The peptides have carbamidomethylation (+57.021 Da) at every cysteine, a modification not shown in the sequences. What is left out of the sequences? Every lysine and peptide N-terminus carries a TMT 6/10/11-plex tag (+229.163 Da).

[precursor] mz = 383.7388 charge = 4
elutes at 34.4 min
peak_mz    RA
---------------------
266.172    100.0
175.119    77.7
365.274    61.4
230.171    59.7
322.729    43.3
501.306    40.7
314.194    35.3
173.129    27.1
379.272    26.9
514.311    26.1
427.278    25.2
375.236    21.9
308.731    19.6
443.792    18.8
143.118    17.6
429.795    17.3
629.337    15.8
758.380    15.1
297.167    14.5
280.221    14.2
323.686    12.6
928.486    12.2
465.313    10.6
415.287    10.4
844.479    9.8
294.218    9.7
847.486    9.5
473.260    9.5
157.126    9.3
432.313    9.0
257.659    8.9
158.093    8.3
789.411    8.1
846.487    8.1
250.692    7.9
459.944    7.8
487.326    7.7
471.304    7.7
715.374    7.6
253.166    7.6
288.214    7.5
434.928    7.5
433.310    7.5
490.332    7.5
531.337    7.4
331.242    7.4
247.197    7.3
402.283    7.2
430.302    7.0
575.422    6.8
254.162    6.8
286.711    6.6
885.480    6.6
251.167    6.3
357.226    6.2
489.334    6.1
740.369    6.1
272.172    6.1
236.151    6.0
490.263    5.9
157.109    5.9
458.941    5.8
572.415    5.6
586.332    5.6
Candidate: KGIEDSLRR
Match confidence: near certain
Modifications: only the fixed ones; Elemental formula: C60[13C]8H120N18[15N]2O19; Calculated monoisotopic mass: 1530.9248 Da; Share of listed intensity explained: 55%; Measured neutral mass: 1530.926 Da; Residues whose order the peaks leave open: S6-R8
Interpreted peaks: 157.109 is y_1-H2O, 158.093 is y_1-NH3, 175.119 is y_1, 230.171 is whole tag, 257.659 is y_4-NH3^2, 266.172 is y_4^2, 294.218 is b_1^2, 314.194 is y_2-NH3, 322.729 is b_2^2, 323.686 is y_5^2, 357.226 is internal SLR, 379.272 is b_3^2, 427.278 is y_3-NH3, 443.792 is b_4^2, 473.260 is y_8^2, 501.306 is b_5^2, 514.311 is y_4-NH3, 531.337 is y_4, 629.337 is y_5-NH3, 758.380 is y_6-NH3, 928.486 is y_8-NH3

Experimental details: Sample source (organism): Cricetulus griseus. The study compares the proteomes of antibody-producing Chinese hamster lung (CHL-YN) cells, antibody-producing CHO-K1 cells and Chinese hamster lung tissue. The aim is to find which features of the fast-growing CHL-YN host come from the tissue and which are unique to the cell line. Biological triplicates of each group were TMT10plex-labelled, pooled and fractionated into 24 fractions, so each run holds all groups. Sample details: tmt channels: CHO-K1-IgG cells, CHL-YN-IgG cells, lung tissue (triplicates); fraction: 12. The digest was prepared with trypsin. Instrument: Orbitrap Fusion Lumos; fragmentation: HCD.